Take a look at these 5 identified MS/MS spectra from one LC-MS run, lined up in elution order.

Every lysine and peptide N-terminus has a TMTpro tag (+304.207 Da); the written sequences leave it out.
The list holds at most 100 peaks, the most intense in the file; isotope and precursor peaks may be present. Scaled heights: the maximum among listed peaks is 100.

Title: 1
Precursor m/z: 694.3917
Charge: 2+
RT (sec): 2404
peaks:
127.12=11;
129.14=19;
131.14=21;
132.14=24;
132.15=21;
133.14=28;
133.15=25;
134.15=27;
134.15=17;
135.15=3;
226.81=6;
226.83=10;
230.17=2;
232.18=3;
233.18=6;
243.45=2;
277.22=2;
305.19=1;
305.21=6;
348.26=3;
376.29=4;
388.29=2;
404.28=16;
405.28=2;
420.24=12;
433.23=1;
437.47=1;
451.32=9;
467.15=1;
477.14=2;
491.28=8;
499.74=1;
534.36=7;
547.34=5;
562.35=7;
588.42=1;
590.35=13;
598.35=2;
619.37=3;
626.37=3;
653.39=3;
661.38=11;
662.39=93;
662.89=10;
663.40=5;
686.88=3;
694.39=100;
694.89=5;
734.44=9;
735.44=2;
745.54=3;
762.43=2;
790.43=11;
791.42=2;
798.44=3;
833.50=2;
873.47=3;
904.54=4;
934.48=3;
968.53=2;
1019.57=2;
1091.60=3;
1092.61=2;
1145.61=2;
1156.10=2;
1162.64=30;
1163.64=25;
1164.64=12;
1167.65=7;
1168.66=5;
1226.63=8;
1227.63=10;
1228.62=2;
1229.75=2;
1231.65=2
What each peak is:
| m/z | ion |
|---|---|
| 451.32 | y1 |
| 598.35 | y2 |
| 798.44 | y4 |
| 420.24 | b1 |
| 491.28 | b2 |
| 590.35 | b3 |
| 661.38 | b4 |
| 790.43 | b5 |
| 534.36 | y2-CH4SO |
| 663.40 | y3-CH4SO |
| 734.44 | y4-CH4SO |
| 833.50 | y5-CH4SO |
| 904.54 | y6-CH4SO |
| 873.47 | b6-CH4SO |
| 562.35 | a3 |
| 762.43 | a5 |
| 662.39 | precursor-CH4SO(2+) |
| 694.39 | precursor(2+) |
| 305.21 | whole tag |
| 127.12 | tag reporter |
| 129.14 | tag reporter |
| 131.14 | tag reporter |
| 132.14 | tag reporter |
| 132.15 | tag reporter |
| 133.14 | tag reporter |
| 133.15 | tag reporter |
| 134.15 | tag reporter |
| 134.15 | tag reporter |
| 135.15 | tag reporter |
| 662.89 | precursor-CH4SO(2+) iso1 |
| 694.89 | precursor(2+) iso1 |
| 735.44 | y4-CH4SO iso1 |
| 791.42 | b5 iso1 |
Peptide call: DAVAEM(+15.99)K
P(correct): 0.99
Other candidates: none close
Modifications: oxidation on M6
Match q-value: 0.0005

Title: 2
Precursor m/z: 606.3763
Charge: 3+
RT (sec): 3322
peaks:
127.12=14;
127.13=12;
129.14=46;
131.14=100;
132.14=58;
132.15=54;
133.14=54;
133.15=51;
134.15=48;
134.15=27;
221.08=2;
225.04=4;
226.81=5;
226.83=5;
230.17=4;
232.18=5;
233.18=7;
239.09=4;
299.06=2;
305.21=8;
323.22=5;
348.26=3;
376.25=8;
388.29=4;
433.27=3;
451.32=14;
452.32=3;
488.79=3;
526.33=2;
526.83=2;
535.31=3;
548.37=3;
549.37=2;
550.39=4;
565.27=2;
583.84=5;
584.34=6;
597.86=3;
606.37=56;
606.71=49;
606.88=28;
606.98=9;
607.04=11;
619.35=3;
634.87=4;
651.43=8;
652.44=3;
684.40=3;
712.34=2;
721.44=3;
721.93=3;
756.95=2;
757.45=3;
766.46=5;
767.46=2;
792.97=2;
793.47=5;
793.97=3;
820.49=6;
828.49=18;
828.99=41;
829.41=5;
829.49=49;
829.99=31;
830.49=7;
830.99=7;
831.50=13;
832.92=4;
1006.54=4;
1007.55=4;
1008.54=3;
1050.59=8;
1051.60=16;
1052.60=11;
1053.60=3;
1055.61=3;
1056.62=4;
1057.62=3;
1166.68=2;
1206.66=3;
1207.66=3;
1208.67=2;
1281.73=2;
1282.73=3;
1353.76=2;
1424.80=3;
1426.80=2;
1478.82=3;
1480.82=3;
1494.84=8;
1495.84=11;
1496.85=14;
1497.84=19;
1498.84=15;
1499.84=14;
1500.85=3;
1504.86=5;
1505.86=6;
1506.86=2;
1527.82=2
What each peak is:
| m/z | ion |
|---|---|
| 451.32 | y1 |
| 550.39 | y2 |
| 651.43 | y3 |
| 766.46 | y4 |
| 721.44 | y7(2+) |
| 376.25 | b1 |
| 433.27 | b2 |
| 619.35 | b3 |
| 526.33 | b4(2+) |
| 1166.68 | b5 |
| 583.84 | b5(2+) |
| 348.26 | a1 |
| 606.37 | precursor(3+) |
| 305.21 | whole tag |
| 127.12 | tag reporter |
| 127.13 | tag reporter |
| 129.14 | tag reporter |
| 131.14 | tag reporter |
| 132.14 | tag reporter |
| 132.15 | tag reporter |
| 133.14 | tag reporter |
| 133.15 | tag reporter |
| 134.15 | tag reporter |
| 134.15 | tag reporter |
| 452.32 | y1 iso1 |
| 526.83 | b4(2+) iso1 |
| 584.34 | b5(2+) iso1 |
| 606.71 | precursor(3+) iso1 |
| 607.04 | precursor(3+) iso2 |
| 652.44 | y3 iso1 |
| 721.93 | y7(2+) iso1 |
| 767.46 | y4 iso1 |
Peptide call: AGWKDTVK
P(correct): 0.90
Other candidates: none close
Modifications: only the fixed ones
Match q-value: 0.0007

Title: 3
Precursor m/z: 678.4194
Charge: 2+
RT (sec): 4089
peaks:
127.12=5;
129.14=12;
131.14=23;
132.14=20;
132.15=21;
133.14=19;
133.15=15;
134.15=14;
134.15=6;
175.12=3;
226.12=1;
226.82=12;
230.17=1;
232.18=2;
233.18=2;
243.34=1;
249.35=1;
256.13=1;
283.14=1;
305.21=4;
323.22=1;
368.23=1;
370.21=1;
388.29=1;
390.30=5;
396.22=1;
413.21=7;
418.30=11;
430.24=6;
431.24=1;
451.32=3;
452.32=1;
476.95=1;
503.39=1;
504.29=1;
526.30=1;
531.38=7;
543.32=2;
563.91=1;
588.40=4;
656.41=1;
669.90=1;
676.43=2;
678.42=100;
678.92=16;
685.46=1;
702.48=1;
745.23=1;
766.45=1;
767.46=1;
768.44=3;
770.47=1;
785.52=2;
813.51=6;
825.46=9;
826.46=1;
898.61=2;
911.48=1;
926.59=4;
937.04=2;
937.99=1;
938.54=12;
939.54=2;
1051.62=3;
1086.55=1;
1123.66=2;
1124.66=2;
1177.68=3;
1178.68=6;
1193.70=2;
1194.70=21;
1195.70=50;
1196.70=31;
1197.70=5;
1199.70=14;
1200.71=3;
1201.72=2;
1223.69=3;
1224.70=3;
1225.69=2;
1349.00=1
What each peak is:
| m/z | ion |
|---|---|
| 175.12 | y1 |
| 430.24 | y4 |
| 543.32 | y5 |
| 768.44 | y7 |
| 825.46 | y8 |
| 938.54 | y9 |
| 418.30 | b1 |
| 531.38 | b2 |
| 588.40 | b3 |
| 685.46 | b4 |
| 813.51 | b5 |
| 926.59 | b6 |
| 413.21 | y4-NH3 |
| 526.30 | y5-NH3 |
| 390.30 | a1 |
| 503.39 | a2 |
| 785.52 | a5 |
| 898.61 | a6 |
| 669.90 | precursor-NH3(2+) |
| 678.42 | precursor(2+) |
| 256.13 | PGT internal |
| 283.14 | GPQ internal |
| 396.22 | LGPQ internal |
| 305.21 | whole tag |
| 127.12 | tag reporter |
| 129.14 | tag reporter |
| 131.14 | tag reporter |
| 132.14 | tag reporter |
| 132.15 | tag reporter |
| 133.14 | tag reporter |
| 133.15 | tag reporter |
| 134.15 | tag reporter |
| 134.15 | tag reporter |
| 431.24 | y4 iso1 |
| 678.92 | precursor(2+) iso1 |
| 826.46 | y8 iso1 |
| 939.54 | y9 iso1 |
Peptide call: LLGPQLPGTR
P(correct): 0.99
Other candidates: none close
Modifications: only the fixed ones
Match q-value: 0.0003

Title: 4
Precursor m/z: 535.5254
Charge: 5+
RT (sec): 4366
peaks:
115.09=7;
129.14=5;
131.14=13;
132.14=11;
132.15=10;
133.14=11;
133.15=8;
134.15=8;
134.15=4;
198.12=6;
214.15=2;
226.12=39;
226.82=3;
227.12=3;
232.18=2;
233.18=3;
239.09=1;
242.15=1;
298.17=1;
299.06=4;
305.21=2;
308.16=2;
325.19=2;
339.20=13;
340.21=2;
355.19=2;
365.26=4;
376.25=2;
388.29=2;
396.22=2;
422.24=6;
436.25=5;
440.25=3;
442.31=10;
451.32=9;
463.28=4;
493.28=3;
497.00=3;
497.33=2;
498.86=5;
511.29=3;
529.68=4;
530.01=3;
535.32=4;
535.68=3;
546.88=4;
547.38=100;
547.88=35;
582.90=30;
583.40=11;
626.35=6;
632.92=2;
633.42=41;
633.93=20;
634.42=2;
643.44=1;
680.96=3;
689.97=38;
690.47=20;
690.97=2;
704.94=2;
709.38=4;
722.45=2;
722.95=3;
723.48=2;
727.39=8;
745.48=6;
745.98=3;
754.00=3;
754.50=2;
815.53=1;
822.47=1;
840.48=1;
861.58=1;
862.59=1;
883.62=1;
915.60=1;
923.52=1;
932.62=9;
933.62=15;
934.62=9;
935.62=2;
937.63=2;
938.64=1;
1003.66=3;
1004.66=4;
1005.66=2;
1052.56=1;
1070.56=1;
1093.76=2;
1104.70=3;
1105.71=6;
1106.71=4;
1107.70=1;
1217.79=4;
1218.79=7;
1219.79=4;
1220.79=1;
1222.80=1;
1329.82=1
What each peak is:
| m/z | ion |
|---|---|
| 451.32 | y1 |
| 883.62 | y2 |
| 442.31 | y2(2+) |
| 498.86 | y3(2+) |
| 1093.76 | y4 |
| 547.38 | y4(2+) |
| 365.26 | y4(3+) |
| 582.90 | y5(2+) |
| 633.42 | y6(2+) |
| 689.97 | y7(2+) |
| 754.00 | y8(2+) |
| 376.25 | b1 |
| 463.28 | b2 |
| 626.35 | b3 |
| 727.39 | b4 |
| 840.48 | b5 |
| 1070.56 | b7 |
| 680.96 | y7-H2O(2+) |
| 745.48 | y8-NH3(2+) |
| 709.38 | b4-H2O |
| 822.47 | b5-H2O |
| 923.52 | b6-H2O |
| 1052.56 | b7-H2O |
| 198.12 | PQ-CO internal |
| 214.15 | QL-CO internal |
| 226.12 | PQ internal |
| 242.15 | QL internal |
| 339.20 | PQL internal |
| 440.25 | PQLT internal |
| 511.29 | PQLTA internal |
| 643.44 | PLK internal |
| 305.21 | whole tag |
| 129.14 | tag reporter |
| 131.14 | tag reporter |
| 132.14 | tag reporter |
| 132.15 | tag reporter |
| 133.14 | tag reporter |
| 133.15 | tag reporter |
| 134.15 | tag reporter |
| 134.15 | tag reporter |
| 227.12 | PQ internal iso1 |
| 340.21 | PQL internal iso1 |
| 547.88 | y4(2+) iso1 |
| 583.40 | y5(2+) iso1 |
| 633.93 | y6(2+) iso1 |
| 634.42 | y6(2+) iso2 |
| 690.47 | y7(2+) iso1 |
| 690.97 | y7(2+) iso2 |
| 745.98 | y8-NH3(2+) iso1 |
| 754.50 | y8(2+) iso1 |
Peptide call: ASYTLTEPQLTAPLKK
P(correct): 0.99
Other candidates: none close
Modifications: only the fixed ones
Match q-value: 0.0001

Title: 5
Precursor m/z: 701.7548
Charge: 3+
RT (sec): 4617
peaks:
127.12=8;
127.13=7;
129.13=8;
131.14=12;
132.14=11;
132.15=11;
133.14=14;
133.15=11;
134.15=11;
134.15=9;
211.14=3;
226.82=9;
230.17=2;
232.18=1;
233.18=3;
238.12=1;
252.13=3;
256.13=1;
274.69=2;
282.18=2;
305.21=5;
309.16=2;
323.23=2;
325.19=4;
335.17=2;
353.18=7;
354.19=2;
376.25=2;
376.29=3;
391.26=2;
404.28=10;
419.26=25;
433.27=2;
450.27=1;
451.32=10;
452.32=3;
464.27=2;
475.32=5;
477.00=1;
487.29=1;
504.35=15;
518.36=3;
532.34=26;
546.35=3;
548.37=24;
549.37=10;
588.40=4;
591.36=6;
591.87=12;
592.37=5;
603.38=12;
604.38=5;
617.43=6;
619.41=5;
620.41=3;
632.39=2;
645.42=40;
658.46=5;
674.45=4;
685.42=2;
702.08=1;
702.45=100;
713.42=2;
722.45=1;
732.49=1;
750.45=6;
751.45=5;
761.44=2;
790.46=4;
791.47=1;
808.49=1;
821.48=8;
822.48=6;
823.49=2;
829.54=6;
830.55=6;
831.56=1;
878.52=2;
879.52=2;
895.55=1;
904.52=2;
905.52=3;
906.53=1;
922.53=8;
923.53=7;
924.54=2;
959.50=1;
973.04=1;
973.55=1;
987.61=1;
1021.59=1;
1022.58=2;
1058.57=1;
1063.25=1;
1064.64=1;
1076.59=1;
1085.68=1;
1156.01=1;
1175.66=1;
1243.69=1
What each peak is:
| m/z | ion |
|---|---|
| 451.32 | y1 |
| 548.37 | y2 |
| 274.69 | y2(2+) |
| 619.41 | y3 |
| 732.49 | y4 |
| 829.54 | y5 |
| 987.61 | y7 |
| 591.36 | y9(2+) |
| 419.26 | b2 |
| 532.34 | b3 |
| 603.38 | b4 |
| 750.45 | b5 |
| 821.48 | b6 |
| 922.53 | b7 |
| 904.52 | b7-H2O |
| 391.26 | a2 |
| 504.35 | a3 |
| 722.45 | a5 |
| 211.14 | PL internal |
| 238.12 | PGT-H2O internal |
| 252.13 | PPG internal |
| 256.13 | PGT internal |
| 282.18 | PLA internal |
| 353.18 | TPPG internal |
| 305.21 | whole tag |
| 127.12 | tag reporter |
| 127.13 | tag reporter |
| 129.13 | tag reporter |
| 131.14 | tag reporter |
| 132.14 | tag reporter |
| 132.15 | tag reporter |
| 133.14 | tag reporter |
| 133.15 | tag reporter |
| 134.15 | tag reporter |
| 134.15 | tag reporter |
| 354.19 | TPPG internal iso1 |
| 452.32 | y1 iso1 |
| 549.37 | y2 iso1 |
| 604.38 | b4 iso1 |
| 620.41 | y3 iso1 |
| 751.45 | b5 iso1 |
| 822.48 | b6 iso1 |
| 823.49 | b6 iso2 |
| 830.55 | y5 iso1 |
| 831.56 | y5 iso2 |
| 923.53 | b7 iso1 |
| 924.54 | b7 iso2 |
Peptide call: GGIAFATPPGTPLAPK
P(correct): 0.99
Other candidates: none close
Modifications: only the fixed ones
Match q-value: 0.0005

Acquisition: Protease used: trypsin. Note that the instrument was Orbitrap Fusion Lumos.